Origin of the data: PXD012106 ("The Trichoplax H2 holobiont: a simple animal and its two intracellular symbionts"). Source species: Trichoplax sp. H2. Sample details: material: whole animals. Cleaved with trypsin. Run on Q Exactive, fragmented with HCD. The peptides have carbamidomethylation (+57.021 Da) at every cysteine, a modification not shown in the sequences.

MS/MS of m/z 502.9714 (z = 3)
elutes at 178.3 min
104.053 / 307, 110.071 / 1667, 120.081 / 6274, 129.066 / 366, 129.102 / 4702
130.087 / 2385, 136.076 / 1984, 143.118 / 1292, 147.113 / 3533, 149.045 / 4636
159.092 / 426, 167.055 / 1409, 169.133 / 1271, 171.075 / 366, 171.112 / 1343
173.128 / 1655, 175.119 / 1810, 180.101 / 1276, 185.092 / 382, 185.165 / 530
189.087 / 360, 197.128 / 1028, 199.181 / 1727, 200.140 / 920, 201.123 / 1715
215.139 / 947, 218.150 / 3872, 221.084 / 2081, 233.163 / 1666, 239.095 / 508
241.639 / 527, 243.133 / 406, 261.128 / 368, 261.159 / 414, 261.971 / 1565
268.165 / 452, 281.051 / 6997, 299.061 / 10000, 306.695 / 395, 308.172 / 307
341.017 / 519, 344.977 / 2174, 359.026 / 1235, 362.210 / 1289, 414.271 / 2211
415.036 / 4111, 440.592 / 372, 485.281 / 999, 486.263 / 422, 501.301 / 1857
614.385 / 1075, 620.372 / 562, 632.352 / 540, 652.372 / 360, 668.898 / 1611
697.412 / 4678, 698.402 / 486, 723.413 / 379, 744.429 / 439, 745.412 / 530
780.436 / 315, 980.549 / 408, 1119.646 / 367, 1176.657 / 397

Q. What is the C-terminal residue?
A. Lysine, written K.

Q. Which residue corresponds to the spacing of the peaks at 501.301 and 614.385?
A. gap=113.084; residue=leucine or isoleucine (L/I); residue mass=113.084

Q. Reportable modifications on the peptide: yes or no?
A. Nope.

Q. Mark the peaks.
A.
147.113 y1 +K
218.150 y2 +A
414.271 y4 +PV
501.301 y5 +S
614.385 y6 +I
620.372 y11(2+)
668.898 y12(2+) +P
697.412 y13(2+) +G
171.112 b2 +IG
268.165 b3 +P
652.372 b6 +IRD
129.102 y1-18
130.087 y1-17
200.140 y2-18
201.123 y2-17
143.118 a2
723.413 int. PIRDLQ

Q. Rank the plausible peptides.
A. IGPIRDLQISPVAK
Reliability: 0.98

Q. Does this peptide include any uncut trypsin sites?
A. Count: 1. Location: after R5.

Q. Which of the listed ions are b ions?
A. b2, b3 and b6.

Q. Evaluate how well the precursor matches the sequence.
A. The theoretical value, m/z 502.9716, yields a relative error of -0.4 ppm.